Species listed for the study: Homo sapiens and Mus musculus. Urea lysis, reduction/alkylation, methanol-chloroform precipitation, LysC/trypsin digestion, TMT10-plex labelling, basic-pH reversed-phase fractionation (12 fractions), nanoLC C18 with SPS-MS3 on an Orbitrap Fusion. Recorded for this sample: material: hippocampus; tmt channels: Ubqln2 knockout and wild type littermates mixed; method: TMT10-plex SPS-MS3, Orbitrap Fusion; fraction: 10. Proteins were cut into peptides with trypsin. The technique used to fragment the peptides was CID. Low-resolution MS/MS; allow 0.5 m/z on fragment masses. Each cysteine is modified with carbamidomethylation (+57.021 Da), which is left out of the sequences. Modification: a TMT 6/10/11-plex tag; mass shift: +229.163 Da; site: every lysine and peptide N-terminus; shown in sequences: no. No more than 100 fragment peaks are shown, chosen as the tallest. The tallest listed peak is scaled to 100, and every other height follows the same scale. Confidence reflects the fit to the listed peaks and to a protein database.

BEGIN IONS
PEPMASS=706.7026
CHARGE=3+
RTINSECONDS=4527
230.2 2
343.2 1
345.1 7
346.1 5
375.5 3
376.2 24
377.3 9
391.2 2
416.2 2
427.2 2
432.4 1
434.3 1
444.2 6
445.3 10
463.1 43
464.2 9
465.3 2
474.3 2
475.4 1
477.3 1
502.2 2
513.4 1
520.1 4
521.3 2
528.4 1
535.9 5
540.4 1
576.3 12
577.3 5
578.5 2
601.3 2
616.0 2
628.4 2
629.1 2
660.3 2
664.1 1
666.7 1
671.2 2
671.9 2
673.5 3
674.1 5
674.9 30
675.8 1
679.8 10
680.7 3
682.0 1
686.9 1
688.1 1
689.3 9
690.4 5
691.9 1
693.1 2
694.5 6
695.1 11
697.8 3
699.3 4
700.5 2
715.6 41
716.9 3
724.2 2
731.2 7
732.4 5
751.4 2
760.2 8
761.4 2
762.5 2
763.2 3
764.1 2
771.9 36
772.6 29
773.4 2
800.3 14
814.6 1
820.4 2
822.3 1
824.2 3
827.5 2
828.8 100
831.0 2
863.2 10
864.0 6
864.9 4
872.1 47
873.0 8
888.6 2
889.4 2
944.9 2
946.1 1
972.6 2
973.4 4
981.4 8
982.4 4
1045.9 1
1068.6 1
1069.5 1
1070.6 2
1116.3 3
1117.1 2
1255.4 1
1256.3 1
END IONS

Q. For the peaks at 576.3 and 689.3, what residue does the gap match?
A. The gap is 113.0, which matches leucine or isoleucine (L/I), residue mass 113.1.

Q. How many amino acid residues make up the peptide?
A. The peptide is 16 residues long.

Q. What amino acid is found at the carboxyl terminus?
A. Lysine, i.e. K.

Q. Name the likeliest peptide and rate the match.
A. {"AEGEDPGCANQALISK": "99%"}

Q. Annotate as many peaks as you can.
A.
y4^2 345.1
y1 376.2
y6^2 or y2-H2O 445.3
y2 463.1
y2 isotope 464.2
y3 576.3
y3 isotope 577.3
b11^2 679.8
y4 689.3
y4 isotope 690.4
b12^2 715.6
b5 731.2
b13^2 771.9
a6 800.3
b14^2 828.8
b15-H2O^2 or b15-NH3^2 863.2
b15^2 872.1
b9 1116.3
b9 isotope 1117.1

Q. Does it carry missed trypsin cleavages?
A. No site was missed.

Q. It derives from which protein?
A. Rho GTPase-activating protein 23 (ARHGAP23, Q9P227, Homo sapiens), residues 809 to 824; it is shared, with other genes numbering 1.